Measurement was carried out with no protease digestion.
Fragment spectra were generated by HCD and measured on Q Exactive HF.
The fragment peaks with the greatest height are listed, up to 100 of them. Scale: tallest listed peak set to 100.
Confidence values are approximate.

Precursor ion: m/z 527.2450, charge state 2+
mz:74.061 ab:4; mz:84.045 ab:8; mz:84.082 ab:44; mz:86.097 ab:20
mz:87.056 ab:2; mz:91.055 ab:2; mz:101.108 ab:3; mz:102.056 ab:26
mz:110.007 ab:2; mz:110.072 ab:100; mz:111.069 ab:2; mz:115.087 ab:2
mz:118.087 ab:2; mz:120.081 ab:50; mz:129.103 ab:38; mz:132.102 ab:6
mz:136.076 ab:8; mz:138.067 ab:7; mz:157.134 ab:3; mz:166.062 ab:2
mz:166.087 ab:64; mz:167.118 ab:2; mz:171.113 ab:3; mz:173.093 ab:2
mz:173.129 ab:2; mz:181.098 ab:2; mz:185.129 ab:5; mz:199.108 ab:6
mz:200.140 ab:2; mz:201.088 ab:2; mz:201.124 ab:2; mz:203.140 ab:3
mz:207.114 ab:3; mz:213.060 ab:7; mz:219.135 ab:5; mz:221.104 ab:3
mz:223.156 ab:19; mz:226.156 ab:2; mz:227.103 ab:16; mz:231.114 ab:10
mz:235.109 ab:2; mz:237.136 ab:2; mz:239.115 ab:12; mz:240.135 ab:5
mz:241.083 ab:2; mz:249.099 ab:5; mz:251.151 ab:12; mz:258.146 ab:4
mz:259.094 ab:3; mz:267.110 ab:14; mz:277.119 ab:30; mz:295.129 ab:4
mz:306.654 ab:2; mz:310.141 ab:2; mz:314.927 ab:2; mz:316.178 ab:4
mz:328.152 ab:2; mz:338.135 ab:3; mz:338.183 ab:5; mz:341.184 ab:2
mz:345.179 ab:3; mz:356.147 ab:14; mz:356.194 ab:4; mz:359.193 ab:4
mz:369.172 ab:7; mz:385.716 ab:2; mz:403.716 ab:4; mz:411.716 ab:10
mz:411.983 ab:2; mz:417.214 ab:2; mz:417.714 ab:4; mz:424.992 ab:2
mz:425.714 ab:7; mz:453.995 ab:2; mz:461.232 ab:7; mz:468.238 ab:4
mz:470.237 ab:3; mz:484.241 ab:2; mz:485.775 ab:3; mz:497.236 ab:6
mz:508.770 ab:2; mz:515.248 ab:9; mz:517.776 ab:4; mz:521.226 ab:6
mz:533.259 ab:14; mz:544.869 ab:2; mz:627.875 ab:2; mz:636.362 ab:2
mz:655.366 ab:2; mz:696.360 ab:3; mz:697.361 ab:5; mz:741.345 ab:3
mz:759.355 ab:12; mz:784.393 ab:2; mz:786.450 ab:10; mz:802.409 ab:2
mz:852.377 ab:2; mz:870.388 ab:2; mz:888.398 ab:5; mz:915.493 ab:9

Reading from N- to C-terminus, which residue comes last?
Phenylalanine, i.e. F.

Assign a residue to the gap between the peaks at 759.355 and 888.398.
gap=129.043; residue=glutamate (E); residue mass=129.043

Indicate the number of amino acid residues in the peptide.
Number of residues: 9.

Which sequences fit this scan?
KESSTPEEF
Estimated confidence: high

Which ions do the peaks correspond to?
74.061: T immonium, 84.045: E-H2O immonium, 84.082: K-NH3 immonium, 101.108: a1, 102.056: E immonium, 120.081: F immonium, 166.087: y1, 240.135: b2-H2O, 258.146: b2, 277.119: y2-H2O, 295.129: y2, 306.654: b6-H2O(2+), 328.152: b3-NH3, 338.135: PEE-H2O internal, 345.179: b3, 356.147: PEE internal, 515.248: b5-H2O, 521.226: y4, 533.259: b5, 741.345: b7-H2O, 759.355: b7, 870.388: b8-H2O, 888.398: b8

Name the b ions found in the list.
b2, b3, b5, b7 and b8.

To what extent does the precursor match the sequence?
m/z (calc) = 527.2404; error = +8.8 ppm.